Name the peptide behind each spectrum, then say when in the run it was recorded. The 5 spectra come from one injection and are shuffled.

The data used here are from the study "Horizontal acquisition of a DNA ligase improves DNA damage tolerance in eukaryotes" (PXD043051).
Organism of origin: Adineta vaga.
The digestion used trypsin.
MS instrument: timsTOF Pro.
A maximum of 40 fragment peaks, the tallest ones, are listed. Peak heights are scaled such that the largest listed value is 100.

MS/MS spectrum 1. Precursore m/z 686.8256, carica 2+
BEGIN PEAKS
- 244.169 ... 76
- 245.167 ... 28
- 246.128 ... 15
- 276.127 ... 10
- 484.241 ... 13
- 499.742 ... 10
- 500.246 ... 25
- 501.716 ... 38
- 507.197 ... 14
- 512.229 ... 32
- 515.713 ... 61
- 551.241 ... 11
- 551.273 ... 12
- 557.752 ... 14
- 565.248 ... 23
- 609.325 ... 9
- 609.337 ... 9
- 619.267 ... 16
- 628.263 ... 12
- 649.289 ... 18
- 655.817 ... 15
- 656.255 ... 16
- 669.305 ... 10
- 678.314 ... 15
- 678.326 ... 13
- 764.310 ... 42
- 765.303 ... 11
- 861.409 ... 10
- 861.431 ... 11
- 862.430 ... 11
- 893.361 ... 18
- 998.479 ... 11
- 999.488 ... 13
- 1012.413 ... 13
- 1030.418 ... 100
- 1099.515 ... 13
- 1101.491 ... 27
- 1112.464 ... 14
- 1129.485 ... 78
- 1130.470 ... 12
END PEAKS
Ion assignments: 244.169 [y2], 246.128 [a2], 499.742 [y8 2+], 512.229 [b4], 515.713 [b8 2+], 565.248 [b9 2+], 609.337 [y5], 649.289 [b5], 678.314 [prec-NH3 2+], 764.310 [b6], 861.431 [y7], 862.430 [y7 isotope], 893.361 [b7], 998.479 [y8], 999.488 [y8 isotope], 1012.413 [b8-H2O], 1030.418 [b8], 1099.515 [y9], 1101.491 [a9], 1129.485 [b9]
Match: C[Carbamidomethyl]LTHHDEHVPK [confident, 99%]
Retention time: 2.8 min

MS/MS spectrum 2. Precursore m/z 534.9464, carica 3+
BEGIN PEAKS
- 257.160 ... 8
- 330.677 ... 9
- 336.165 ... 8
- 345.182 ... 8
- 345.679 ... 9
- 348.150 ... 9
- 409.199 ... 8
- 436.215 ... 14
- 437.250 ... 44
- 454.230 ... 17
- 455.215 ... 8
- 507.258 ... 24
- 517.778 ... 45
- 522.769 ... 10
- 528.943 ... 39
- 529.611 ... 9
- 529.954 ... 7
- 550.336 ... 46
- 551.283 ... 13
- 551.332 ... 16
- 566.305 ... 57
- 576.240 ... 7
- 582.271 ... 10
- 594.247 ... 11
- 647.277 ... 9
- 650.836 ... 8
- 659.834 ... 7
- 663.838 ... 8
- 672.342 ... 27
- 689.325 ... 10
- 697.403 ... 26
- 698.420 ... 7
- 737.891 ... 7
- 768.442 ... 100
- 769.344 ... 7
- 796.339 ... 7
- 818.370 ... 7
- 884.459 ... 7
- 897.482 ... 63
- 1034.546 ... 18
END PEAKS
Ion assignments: 257.160 [y2-NH3], 336.165 [internal TPH], 409.199 [b7-H2O 2+], 437.250 [y3], 454.230 [b4-H2O], 455.215 [b4-NH3], 517.778 [y8 2+], 528.943 [prec-H2O 3+], 550.336 [y4], 551.283 [b5-H2O], 566.305 [y9 2+], 582.271 [internal PHEAF], 672.342 [y11-H2O 2+], 689.325 [b6-NH3], 697.403 [y5], 737.891 [y12 2+], 768.442 [y6], 818.370 [b7-NH3], 897.482 [y7], 1034.546 [y8]
Match: QLETPHEAFLYVR [confident, 99%]
Retention time: 49.9 min

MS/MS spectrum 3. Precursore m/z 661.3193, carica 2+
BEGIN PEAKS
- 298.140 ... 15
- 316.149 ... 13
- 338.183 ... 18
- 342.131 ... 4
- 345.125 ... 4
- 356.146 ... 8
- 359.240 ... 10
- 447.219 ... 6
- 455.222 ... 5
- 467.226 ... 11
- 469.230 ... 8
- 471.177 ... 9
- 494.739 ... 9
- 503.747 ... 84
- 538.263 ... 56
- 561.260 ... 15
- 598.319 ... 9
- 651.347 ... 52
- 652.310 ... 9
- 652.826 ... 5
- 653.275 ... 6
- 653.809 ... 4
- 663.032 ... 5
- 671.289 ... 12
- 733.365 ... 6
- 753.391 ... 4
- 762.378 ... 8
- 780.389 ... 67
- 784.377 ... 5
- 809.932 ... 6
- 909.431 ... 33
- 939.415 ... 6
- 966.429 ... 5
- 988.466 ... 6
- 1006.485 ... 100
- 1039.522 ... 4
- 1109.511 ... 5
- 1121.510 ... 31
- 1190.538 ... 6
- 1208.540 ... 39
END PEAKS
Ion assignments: 298.140 [b3-H2O], 316.149 [b3], 338.183 [y2], 342.131 [internal DPE], 356.146 [internal PEE], 455.222 [y7 2+], 467.226 [y3], 469.230 [internal PEEL], 494.739 [y8-H2O 2+], 503.747 [y8 2+], 538.263 [y4], 561.260 [y9 2+], 651.347 [y5], 652.310 [prec-H2O 2+], 653.275 [b6-H2O], 671.289 [b6], 762.378 [y6-H2O], 780.389 [y6], 784.377 [b7], 909.431 [y7], 988.466 [y8-H2O], 1006.485 [y8], 1121.510 [y9], 1190.538 [y10-H2O], 1208.540 [y10]
Match: ISDPEELAEYR [confident, 99%]
Retention time: 44.3 min

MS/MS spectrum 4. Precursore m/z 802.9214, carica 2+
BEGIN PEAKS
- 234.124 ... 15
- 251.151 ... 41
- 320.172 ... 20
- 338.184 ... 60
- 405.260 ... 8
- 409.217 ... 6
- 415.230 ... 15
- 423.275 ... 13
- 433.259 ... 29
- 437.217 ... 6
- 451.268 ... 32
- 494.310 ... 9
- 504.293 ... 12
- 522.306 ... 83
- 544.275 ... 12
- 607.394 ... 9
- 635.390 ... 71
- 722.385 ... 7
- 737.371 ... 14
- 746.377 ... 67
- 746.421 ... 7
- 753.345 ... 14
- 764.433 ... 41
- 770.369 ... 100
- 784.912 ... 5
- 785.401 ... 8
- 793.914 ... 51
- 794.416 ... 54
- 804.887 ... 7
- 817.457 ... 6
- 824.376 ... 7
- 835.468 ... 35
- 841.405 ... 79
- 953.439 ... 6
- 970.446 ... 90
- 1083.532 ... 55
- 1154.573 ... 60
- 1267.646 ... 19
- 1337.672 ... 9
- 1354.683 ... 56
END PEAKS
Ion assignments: 251.151 [b2], 320.172 [b3-H2O], 338.184 [b3], 409.217 [internal HSIA], 415.230 [y4], 423.275 [a4], 433.259 [b4-H2O], 451.268 [b4], 494.310 [a5], 504.293 [b5-H2O], 522.306 [b5], 544.275 [y5], 607.394 [a6], 635.390 [b6], 737.371 [y14-H2O 2+], 746.377 [y14 2+], 746.421 [b7-H2O], 753.345 [y7-NH3], 764.433 [b7], 770.369 [y7], 793.914 [prec-H2O 2+], 794.416 [prec-H2O 2+ isotope], 817.457 [b8-H2O], 824.376 [y8-NH3], 835.468 [b8], 841.405 [y8], 970.446 [y9], 1083.532 [y10], 1154.573 [y11], 1267.646 [y12], 1337.672 [y13-NH3], 1354.683 [y13]
Match: IHSIAIEAPEENGPK [confident, 99%]
Retention time: 33.8 min

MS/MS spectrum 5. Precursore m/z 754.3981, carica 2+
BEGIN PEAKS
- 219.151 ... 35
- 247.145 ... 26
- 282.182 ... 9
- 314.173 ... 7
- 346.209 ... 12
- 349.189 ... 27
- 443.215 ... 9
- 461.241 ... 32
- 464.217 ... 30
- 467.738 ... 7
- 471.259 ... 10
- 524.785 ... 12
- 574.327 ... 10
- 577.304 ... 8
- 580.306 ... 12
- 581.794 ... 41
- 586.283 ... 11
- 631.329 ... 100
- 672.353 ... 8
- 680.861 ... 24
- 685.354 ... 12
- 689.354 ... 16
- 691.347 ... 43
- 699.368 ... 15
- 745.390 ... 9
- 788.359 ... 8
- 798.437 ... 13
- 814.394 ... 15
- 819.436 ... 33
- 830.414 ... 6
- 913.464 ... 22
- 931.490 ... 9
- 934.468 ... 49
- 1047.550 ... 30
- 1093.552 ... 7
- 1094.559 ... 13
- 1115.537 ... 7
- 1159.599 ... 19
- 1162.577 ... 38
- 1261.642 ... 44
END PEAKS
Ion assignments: 219.151 [a2], 247.145 [b2], 314.173 [internal VVD], 346.209 [b3], 349.189 [y3], 443.215 [internal VDLD], 461.241 [b4], 464.217 [y4], 467.738 [y8 2+], 471.259 [internal LDKN], 574.327 [b5], 577.304 [y5], 580.306 [b10 2+], 581.794 [y10 2+], 631.329 [y11 2+], 672.353 [y12-NH3 2+], 680.861 [y12 2+], 689.354 [b6], 691.347 [y6], 745.390 [prec-H2O 2+], 819.436 [y7], 931.490 [b8], 934.468 [y8], 1047.550 [y9], 1159.599 [b10], 1162.577 [y10], 1261.642 [y11]
Match: FVVDLDKNIDMAK [confident, 99%]
Retention time: 56.2 min